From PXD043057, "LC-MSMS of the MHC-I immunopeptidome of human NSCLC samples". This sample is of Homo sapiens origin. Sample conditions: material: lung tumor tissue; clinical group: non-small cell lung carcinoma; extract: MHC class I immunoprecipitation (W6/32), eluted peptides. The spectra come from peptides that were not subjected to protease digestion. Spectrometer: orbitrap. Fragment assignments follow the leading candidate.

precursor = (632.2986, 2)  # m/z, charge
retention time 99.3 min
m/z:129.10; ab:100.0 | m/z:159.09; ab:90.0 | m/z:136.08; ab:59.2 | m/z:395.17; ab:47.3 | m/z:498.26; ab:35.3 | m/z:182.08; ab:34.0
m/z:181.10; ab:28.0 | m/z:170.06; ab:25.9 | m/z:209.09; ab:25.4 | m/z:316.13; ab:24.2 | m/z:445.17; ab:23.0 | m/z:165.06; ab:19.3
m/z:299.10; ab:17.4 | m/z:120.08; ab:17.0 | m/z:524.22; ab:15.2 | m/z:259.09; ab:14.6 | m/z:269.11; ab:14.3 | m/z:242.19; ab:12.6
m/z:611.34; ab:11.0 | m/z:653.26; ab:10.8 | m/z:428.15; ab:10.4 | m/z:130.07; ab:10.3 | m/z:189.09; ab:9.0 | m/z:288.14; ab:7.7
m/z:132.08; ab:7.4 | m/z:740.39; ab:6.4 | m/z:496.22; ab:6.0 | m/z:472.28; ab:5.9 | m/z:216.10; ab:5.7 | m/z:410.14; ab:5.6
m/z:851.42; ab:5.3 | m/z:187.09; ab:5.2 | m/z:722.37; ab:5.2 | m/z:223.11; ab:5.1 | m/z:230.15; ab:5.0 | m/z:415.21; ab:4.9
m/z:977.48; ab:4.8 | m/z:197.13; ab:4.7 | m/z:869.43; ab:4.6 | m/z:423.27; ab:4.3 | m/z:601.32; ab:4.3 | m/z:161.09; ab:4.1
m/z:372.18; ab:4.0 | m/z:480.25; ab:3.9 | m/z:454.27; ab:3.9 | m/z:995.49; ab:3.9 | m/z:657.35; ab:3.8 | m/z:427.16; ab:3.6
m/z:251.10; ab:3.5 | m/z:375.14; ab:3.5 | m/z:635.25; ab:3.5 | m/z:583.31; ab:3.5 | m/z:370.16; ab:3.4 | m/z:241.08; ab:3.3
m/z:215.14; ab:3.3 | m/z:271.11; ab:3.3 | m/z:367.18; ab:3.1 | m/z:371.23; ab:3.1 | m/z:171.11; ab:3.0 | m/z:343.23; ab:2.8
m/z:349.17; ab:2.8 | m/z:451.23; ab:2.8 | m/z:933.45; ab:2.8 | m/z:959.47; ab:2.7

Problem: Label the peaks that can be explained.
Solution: 182.08 (y1 +Y), 269.11 (y2 +S), 370.16 (y3 +T), 498.26 (y4 +K), 611.34 (y5 +I), 740.39 (y6 +E), 869.43 (y7 +E), 209.09 (b2 +[Gln->pyro-Glu]-QP), 395.17 (b3 +W), 524.22 (b4 +E), 653.26 (b5 +E), 995.49 (b8 +IKT), 251.10 (y2-18), 480.25 (y4-18), 722.37 (y6-18), 851.42 (y7-18), 635.25 (b5-18), 977.48 (b8-18), 181.10 (a2), 367.18 (a3), 496.22 (a4), 161.09 (internal TS-28), 189.09 (internal TS), 230.15 (internal KT), 241.08 (internal EE-18), 242.19 (internal IK), 259.09 (internal EE), 288.14 (internal WE-28), 316.13 (internal WE), 343.23 (internal IKT), 371.23 (internal EIK), 372.18 (internal EEI), 427.16 (internal WEE-18), 445.17 (internal WEE), 472.28 (internal EIKT), 136.08 (immonium Y), 159.09 (immonium W)

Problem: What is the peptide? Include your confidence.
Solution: [Gln->pyro-Glu]-QPWEEIKTSY 99%

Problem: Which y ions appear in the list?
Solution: y1, y2, y3, y4, y5, y6 and y7.